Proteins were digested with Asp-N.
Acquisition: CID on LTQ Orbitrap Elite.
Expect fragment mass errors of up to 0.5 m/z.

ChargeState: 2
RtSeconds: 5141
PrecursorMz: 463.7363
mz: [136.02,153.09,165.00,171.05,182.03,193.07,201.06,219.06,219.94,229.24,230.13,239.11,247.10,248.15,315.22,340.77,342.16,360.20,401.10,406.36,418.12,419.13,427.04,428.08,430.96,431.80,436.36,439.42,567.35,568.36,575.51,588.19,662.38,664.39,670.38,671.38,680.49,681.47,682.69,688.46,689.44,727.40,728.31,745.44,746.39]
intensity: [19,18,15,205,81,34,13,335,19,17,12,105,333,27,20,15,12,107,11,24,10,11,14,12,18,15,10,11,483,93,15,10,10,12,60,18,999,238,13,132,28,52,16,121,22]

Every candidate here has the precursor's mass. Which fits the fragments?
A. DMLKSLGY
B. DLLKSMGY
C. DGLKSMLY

A
Matched b and y ions by option: 12 for A, 7 for B and 3 for C.

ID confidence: 0.99
Ions assigned: 182.03 [y1] | 219.06 [a2] | 239.11 [y2] | 247.10 [b2] | 360.20 [b3] | 406.36 [y7++] | 567.35 [y5] | 568.36 [y5 M+1] | 670.38 [b6-H2O] | 680.49 [y6] | 681.47 [y6 M+1] | 688.46 [b6] | 689.44 [b6 M+1] | 727.40 [b7-H2O] | 745.44 [b7] | 746.39 [b7 M+1]